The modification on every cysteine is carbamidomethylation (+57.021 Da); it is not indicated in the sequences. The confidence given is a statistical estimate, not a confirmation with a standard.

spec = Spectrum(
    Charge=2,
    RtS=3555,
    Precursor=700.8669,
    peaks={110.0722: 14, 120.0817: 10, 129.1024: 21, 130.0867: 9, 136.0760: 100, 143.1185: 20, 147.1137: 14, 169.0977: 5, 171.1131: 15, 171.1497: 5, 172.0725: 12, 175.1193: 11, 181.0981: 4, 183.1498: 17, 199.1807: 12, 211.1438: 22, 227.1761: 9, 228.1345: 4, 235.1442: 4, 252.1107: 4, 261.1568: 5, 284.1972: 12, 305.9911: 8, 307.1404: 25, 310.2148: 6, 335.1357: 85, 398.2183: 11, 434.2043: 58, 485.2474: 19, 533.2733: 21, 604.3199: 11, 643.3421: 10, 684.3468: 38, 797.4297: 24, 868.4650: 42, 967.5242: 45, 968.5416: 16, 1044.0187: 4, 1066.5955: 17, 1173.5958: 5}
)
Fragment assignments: y1 +K (147.1137), y2 +N (261.1568), y3 +H (398.2183), y4 +S (485.2474), y6 +AQ (684.3468), y7 +I (797.4297), y8 +A (868.4650), y9 +V (967.5242), y10 +V (1066.5955), b2 +(+43.01)-GA (172.0725), b3 +Y (335.1357), b4 +V (434.2043), b5 +V (533.2733), y1-H2O (129.1024), y1-NH3 (130.0867), a3 (307.1404), internal-VA-CO (143.1185), internal-VA (171.1131), internal-HN (252.1107), internal-VAI (284.1972), Imm-H (110.0722), Imm-Y (136.0760)
Rank 1: (+43.01)-GAYVVAIAQSHNK, 0.90
Modifications: carbamylation on the N-terminus | Monoisotopic mass: 1399.7208 Da | Mass error: -1.1 ppm | Explained intensity: 79% | Backbone bonds with an ion: 10 of 12 | Protein: Glutamine--fructose-6-phosphate aminotransferase [isomerizing] (glmS, Q18CK9) | Species: Clostridioides difficile | Neutral mass: 1399.719 Da | Stretches of unproven order: G1-A2, A8-Q9

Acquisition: Biological source: Clostridioides difficile 630. The study characterises CotL, a spore coat protein of Clostridioides difficile needed for assembly of the spore coat and exosporium. Shotgun proteomics of purified spores was used to identify spore proteins. Only one run, from strain 630 spores, is deposited here. Experimental condition: strain: 630; material: spores; extract: total spore proteins, urea 8 M. Enzymatic digestion was performed using trypsin. Setup: Q Exactive HF, HCD.